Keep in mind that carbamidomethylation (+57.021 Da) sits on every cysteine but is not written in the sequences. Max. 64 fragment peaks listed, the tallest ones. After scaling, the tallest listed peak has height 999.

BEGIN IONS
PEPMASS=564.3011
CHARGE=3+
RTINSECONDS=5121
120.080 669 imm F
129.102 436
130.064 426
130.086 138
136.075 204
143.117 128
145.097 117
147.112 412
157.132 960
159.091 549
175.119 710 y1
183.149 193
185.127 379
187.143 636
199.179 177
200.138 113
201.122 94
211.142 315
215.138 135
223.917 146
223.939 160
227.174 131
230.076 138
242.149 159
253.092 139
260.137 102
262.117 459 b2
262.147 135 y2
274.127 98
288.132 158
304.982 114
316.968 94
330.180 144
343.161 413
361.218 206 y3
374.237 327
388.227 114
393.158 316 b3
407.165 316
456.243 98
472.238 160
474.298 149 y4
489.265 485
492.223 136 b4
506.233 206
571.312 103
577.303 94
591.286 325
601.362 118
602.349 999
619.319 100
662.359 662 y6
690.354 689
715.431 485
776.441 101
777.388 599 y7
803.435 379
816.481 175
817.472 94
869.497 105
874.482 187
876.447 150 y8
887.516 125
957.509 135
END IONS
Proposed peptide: FNMVIPLVDGMIVSR
ID confidence: high
Mods: none
Molecular formula: C76H127N19O20S2
Precursor error: -7.8 ppm
Explained intensity: 24%
Cleavages seen: 10 of 14
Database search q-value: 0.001
Protein's organism: Mus musculus
Precursor neutral mass: 1689.881 Da
Further peaks fit a co-eluting peptide: AIGPHDVLATLLNNLK (3+), giving y1 147.112, b2 185.127, b3 242.149, y3 374.237, b6 591.286, y5 601.362, b7 690.354, b8 803.435

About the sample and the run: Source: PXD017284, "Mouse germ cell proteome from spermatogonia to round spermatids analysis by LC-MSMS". Organism of origin: Mus musculus. Proteolysis was carried out with trypsin. The instrument was Q Exactive HF, and the fragmentation method was HCD.